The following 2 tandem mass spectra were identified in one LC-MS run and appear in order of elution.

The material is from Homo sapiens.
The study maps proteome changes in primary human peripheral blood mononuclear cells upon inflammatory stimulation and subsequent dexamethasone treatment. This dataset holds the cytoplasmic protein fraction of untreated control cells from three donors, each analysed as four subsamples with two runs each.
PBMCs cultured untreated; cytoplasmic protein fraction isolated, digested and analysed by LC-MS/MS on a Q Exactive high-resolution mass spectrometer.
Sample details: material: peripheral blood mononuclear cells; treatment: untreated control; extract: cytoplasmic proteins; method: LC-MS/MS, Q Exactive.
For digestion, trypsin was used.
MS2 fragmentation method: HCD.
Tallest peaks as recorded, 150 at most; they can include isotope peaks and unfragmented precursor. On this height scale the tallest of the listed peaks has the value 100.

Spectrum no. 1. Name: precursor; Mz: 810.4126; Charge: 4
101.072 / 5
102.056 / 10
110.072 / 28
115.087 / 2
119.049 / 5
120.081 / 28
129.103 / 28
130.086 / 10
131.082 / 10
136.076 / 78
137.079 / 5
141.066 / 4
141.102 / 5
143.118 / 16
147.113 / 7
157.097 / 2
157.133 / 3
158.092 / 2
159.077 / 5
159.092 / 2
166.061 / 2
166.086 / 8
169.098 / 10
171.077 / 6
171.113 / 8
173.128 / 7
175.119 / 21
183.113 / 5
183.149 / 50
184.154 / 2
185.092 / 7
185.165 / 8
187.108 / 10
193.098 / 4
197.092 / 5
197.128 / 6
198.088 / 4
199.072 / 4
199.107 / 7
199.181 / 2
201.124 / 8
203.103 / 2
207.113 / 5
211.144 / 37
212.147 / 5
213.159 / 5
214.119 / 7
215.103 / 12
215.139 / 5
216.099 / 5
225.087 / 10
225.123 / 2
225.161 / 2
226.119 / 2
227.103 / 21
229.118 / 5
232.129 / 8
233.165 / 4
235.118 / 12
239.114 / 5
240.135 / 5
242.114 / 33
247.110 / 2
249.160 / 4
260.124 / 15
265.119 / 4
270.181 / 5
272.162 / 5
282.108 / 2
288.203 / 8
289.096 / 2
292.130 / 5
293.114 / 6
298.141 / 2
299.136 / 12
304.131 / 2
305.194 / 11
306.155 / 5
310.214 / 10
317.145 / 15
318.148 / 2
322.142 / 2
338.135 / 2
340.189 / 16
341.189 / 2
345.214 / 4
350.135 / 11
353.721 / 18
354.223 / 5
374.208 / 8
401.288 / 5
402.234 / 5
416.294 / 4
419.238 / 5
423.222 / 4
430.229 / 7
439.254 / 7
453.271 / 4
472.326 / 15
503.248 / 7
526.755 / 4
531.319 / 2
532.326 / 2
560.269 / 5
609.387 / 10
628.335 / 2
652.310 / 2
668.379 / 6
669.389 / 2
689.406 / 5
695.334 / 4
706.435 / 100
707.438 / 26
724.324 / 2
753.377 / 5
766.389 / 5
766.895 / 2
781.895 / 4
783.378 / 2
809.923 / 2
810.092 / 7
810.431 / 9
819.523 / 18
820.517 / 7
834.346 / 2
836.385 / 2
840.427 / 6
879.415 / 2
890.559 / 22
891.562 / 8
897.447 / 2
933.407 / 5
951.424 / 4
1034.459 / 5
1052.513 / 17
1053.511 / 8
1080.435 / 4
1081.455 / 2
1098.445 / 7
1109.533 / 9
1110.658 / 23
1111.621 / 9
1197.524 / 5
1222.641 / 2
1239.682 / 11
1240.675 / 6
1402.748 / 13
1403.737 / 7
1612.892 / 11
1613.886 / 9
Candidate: (carb)-TTGIVMDSGDGVTHIVPIYEGYALPHAILR, highly likely
Molecular formula: C145H228N38O44S | Precursor error: -8.6 ppm | Precursor neutral mass: 3237.621 Da
Assignments: 102.056 = E immonium, 110.072 = H immonium, 136.076 = Y immonium, 137.079 = Y immonium isotope, 158.092 = y1-NH3, 175.119 = y1, 270.181 = int(GIV), 272.162 = int(TGI), 288.203 = y2, 292.130 = int(GYA), 305.194 = y5++, 306.155 = int(PHA), 310.214 = int(IVP), 345.214 = y6-NH3++, 350.135 = int(YEG), 353.721 = y6++, 354.223 = y6++ isotope, 374.208 = int(PIY), 401.288 = y3, 419.238 = int(ALPH), 472.326 = y4, 503.248 = int(PIYE), 532.326 = int(PHAIL), 560.269 = int(PIYEG), 609.387 = y5, 689.406 = y6-NH3, 706.435 = y6, 707.438 = y6 isotope, 819.523 = y7, 890.559 = y8, 891.562 = y8 isotope, 1110.658 = y10, 1222.641 = y11-NH3, 1239.682 = y11, 1240.675 = y11 isotope, 1402.748 = y12, 1612.892 = y14, 1613.886 = y14 isotope

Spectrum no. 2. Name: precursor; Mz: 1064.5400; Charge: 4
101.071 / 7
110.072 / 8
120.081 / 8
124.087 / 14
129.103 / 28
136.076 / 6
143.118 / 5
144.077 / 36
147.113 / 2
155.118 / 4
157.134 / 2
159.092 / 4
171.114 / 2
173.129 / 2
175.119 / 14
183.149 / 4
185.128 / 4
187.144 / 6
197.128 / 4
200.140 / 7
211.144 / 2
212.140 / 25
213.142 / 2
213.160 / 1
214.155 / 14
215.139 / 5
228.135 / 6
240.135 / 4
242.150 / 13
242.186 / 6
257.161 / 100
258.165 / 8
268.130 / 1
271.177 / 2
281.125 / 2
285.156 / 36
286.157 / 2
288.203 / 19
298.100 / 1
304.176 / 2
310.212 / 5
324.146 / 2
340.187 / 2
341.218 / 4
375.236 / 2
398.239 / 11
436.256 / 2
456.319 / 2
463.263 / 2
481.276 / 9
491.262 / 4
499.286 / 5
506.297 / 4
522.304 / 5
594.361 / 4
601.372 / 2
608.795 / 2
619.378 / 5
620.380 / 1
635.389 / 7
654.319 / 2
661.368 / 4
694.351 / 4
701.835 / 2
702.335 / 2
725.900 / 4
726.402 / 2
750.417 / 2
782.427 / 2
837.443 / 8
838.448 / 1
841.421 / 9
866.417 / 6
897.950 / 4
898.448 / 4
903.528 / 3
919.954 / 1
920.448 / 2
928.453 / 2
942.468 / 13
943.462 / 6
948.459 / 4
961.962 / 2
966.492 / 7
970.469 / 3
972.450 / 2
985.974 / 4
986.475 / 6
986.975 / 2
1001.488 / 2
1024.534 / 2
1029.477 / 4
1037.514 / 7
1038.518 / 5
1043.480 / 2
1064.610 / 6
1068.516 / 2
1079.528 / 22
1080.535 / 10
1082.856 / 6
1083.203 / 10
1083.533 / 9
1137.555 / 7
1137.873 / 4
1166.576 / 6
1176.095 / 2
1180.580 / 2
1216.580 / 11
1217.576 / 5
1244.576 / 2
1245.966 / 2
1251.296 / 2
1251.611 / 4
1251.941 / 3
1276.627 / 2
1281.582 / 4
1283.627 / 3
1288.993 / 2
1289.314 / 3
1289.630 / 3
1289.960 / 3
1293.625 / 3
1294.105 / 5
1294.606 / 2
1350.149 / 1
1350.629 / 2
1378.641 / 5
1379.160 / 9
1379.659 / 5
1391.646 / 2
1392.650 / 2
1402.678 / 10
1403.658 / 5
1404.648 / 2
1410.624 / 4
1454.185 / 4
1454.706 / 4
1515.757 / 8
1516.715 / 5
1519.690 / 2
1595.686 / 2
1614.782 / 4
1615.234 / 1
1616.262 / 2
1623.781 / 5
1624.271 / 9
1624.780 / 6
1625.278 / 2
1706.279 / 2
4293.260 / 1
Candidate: RGILTLKYPIEHGIITNWDDM(ox)EKIWHHTFYNELR, highly likely
Molecular formula: C196H292N52O53S | Precursor error: -3.9 ppm | Precursor neutral mass: 4254.131 Da
Assignments: 110.072 = H immonium, 120.081 = F immonium, 136.076 = Y immonium, 159.092 = W immonium, 175.119 = y1, 212.140 = b4-NH3++, 271.177 = b5++, 288.203 = y2, 340.187 = int(PIE), 456.319 = int(LTLK), 506.297 = int(TLKY), 608.795 = y9++, 694.351 = y5, 701.835 = y10++, 702.335 = y10++ isotope, 841.421 = y6, 903.528 = b16++, 942.468 = y7, 1079.528 = y8, 1080.535 = y8 isotope, 1216.580 = y9, 1217.576 = y9 isotope, 1402.678 = y10, 1515.757 = y11